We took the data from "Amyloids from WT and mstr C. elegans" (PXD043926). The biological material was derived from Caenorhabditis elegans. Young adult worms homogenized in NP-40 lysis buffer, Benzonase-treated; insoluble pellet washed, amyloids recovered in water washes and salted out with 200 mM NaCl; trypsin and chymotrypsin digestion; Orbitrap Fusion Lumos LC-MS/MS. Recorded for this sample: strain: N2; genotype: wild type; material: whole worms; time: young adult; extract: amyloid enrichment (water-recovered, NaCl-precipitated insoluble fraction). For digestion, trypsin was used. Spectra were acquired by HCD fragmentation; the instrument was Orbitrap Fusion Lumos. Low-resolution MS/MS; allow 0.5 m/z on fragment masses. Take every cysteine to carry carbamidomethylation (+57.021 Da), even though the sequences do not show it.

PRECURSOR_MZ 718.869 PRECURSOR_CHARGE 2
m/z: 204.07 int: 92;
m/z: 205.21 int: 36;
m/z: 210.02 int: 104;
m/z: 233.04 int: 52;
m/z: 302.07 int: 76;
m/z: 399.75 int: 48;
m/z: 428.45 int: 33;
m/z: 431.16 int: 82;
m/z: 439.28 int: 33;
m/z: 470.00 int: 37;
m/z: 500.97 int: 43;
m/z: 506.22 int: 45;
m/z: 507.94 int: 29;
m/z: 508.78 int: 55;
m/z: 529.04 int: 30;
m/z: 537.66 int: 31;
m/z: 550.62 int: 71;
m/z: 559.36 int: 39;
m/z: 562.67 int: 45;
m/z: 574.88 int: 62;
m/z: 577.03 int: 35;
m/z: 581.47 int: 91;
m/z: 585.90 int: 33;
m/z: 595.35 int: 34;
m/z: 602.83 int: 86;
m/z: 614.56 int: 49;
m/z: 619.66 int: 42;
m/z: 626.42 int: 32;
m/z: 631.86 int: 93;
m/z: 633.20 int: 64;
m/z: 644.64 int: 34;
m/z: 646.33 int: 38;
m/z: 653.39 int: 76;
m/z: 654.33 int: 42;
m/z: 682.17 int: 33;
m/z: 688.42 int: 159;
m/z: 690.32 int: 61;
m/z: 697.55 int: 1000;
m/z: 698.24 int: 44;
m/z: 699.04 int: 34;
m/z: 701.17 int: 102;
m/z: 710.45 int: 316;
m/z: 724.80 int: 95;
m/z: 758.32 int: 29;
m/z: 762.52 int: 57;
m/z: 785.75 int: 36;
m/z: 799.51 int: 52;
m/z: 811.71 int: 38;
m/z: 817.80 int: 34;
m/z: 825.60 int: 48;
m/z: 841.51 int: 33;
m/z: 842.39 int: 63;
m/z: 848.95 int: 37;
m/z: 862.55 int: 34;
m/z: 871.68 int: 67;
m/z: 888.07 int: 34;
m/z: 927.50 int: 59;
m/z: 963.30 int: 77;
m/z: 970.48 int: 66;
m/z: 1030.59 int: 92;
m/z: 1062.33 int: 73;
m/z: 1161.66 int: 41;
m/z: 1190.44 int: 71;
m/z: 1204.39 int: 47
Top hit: MTSFGAPRDVK[Carbamyl]GK (0.80); something else (0.20)
Neutral mass: 1435.723 Da
Fragment matches:
204.07  y(2)
842.39  y(7)
970.48  y(9)
559.36  y(10)++
602.83  y(11)++
653.39  y(12)++
233.04  b(2)
963.30  b(9)
302.07  b(3)-H2O
506.22  b(5)-H2O